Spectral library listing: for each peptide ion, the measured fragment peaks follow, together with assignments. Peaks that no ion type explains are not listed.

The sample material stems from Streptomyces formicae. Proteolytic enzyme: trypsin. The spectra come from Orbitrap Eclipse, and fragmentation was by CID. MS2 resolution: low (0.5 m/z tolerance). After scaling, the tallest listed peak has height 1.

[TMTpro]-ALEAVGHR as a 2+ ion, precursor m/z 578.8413
175.08  0.118 <y1>, 348.26  0.030 <a1>, 369.16  0.105 <y3>, 376.24  0.235 <b1>, 451.31  0.226 <y4-NH3>, 452.29  0.062 <y4-NH3 M+1>, 468.35  0.031 <y4>, 489.39  0.131 <b2>
522.38  0.178 <y5-NH3>, 539.33  0.558 <y5>, 569.77  1.000 <p-H2O(2+)>, 618.40  0.526 <b3>, 619.42  0.066 <b3 M+1>, 668.27  0.051 <y6>, 689.46  0.095 <b4>, 781.47  0.333 <y7>
788.58  0.227 <b5>, 789.39  0.093 <b5 M+1>, 845.56  0.103 <b6>, 954.57  0.136 <a7>, 982.58  0.513 <b7>
Reliability: firm, 99%

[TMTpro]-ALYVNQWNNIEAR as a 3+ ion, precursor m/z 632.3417
246.09  0.215 <y2>, 357.15  0.069 <y3-H2O>, 375.14  0.501 <y3>, 451.54  0.364 <y7(2+)>, 488.32  0.260 <y4>, 497.27  0.644 <b6(2+)>, 515.74  0.173 <y8(2+)>, 572.78  0.448 <y9(2+)>
590.35  0.661 <b7(2+)>, 602.32  0.333 <y5>, 603.45  0.069 <y5 M+1>, 652.40  0.711 <b3>, 653.41  0.104 <b3 M+1>, 704.33  0.170 <b9(2+) or y11(2+)>, 716.40  1.000 <y6>, 717.38  0.239 <y6 M+1>
751.48  0.760 <b4>, 752.36  0.394 <b4 M+1>, 761.39  0.408 <b10(2+)>, 825.34  0.189 <b11(2+)>, 860.93  0.101 <b12(2+)>, 865.53  0.249 <b5>, 885.40  0.130 <y7-NH3>, 902.44  0.653 <y7>
903.46  0.197 <y7 M+1>, 993.55  0.365 <b6>, 994.50  0.161 <b6 M+1>, 1030.50  0.107 <y8>, 1031.46  0.062 <y8 M+1>, 1127.55  0.103 <y9-NH3>, 1144.52  0.095 <y9>
Reliability: firm, 99%

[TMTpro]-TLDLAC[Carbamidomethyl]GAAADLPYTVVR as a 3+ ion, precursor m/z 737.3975
274.16  0.050 <y2>, 373.21  0.045 <y3>, 409.73  0.091 <b5(2+)>, 518.25  0.287 <b7(2+)>, 553.80  1.000 <b8(2+)>, 588.34  0.027 <y11(2+)>, 589.31  0.977 <b9(2+)>, 624.79  0.562 <b10(2+)>
637.36  0.026 <y5>, 682.29  0.138 <b11(2+)>, 696.83  0.053 <y13(2+)>, 716.43  0.101 <y6-H2O>, 717.35  0.165 <y6-NH3>, 718.38  0.057 <y6-NH3 M+1>, 734.43  0.137 <y6>, 747.49  0.069 <b4>
818.50  0.230 <b5>, 819.51  0.096 <b5 M+1>, 847.55  0.236 <y7>, 848.53  0.149 <y7 M+1>, 959.96  0.108 <b16-H2O(2+)>, 962.52  0.513 <y8>, 963.52  0.372 <y8 M+1>, 978.48  0.103 <b6>
979.48  0.042 <b6 M+1>, 1017.57  0.161 <b7-H2O>, 1018.47  0.084 <b7-H2O M+1>, 1019.01  0.176 <b17(2+)>, 1033.55  0.318 <y9>, 1034.57  0.267 <y9 M+1>, 1104.56  0.152 <y10>, 1105.63  0.119 <y10 M+1>
1476.74  0.027 <b12>
Reliability: firm, 99%